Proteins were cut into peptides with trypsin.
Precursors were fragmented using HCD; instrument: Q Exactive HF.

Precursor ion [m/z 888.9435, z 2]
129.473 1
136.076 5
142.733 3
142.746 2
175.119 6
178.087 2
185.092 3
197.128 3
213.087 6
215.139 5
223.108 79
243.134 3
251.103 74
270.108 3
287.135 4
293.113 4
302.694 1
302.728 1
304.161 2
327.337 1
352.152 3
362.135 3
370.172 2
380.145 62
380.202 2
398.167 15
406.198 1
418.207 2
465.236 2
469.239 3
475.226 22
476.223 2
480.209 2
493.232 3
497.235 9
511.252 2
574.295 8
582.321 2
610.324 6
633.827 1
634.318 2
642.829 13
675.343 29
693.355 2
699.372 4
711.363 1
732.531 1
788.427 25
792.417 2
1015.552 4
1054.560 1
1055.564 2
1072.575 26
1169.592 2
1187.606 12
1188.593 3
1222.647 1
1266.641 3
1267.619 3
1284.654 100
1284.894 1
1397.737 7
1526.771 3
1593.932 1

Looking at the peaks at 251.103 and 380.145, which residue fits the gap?
Measured gap 129.042 versus residue mass 129.043: a match to glutamate (E).

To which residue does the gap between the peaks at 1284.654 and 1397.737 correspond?
Observed 113.083, residue mass 113.084, matched to leucine or isoleucine (L/I).

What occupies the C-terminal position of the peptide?
Arginine (R)

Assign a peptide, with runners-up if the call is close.
SYELPDGQVITVGNER (99%)

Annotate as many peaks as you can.
136.08 -> Imm-Y | 175.12 -> y1 | 185.09 -> internal-PD-CO | 197.13 -> internal-IT-H2O | 213.09 -> internal-PD | 215.14 -> internal-IT | 223.11 -> a2 | 243.13 -> internal-EL | 251.10 -> b2 | 270.11 -> internal-PDG | 287.14 -> y2-NH3 | 293.11 -> internal-YE | 304.16 -> y2 | 352.15 -> a3 | 362.14 -> b3-H2O | 380.15 -> b3 | 398.17 -> internal-PDGQ | 406.20 -> internal-YEL | 418.21 -> y3 | 465.24 -> a4 | 475.23 -> y4 | 493.23 -> b4 | 497.24 -> internal-PDGQV | 574.30 -> y5 | 610.32 -> internal-PDGQVI | 633.83 -> y12-H2O++ | 634.32 -> y12-NH3++ | 642.83 -> y12++ | 675.34 -> y6 | 699.37 -> y13++ | 788.43 -> y7 | 1015.55 -> y9 | 1054.56 -> y10-H2O | 1055.56 -> y10-H2O isotope | 1072.58 -> y10 | 1169.59 -> y11-H2O | 1187.61 -> y11 | 1266.64 -> y12-H2O | 1267.62 -> y12-NH3 | 1284.65 -> y12 | 1397.74 -> y13 | 1526.77 -> y14

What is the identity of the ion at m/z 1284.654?
The ion y12 accounts for m/z 1284.654: the last 12 residues (PDGQVITVGNER), charge 1+.

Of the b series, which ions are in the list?
b2, b3 and b4.

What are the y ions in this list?
y1, y2, y3, y4, y5, y6, y7, y9, y10, y11, y12, y13 and y14.

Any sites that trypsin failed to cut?
No, none.